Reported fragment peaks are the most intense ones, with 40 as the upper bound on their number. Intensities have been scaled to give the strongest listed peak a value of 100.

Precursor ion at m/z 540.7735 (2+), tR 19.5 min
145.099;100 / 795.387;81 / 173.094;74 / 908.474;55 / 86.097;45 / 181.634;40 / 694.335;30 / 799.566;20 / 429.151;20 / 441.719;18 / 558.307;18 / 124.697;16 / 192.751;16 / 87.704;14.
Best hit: TALTETESTK, very likely, 90%
Modifications: none
Mass error: -2.0 ppm
Share of listed intensity explained: 70%
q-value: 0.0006
Measured neutral mass: 1079.532 Da
Explained peaks: 86.097 imm L/I, 145.099 a2+, 173.094 b2+, 694.335 y6+, 795.387 y7+, 908.474 y8+

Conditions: Species of origin: Arabidopsis thaliana. Protease used: trypsin. Mass spectrometer Orbitrap Fusion, fragmentation HCD.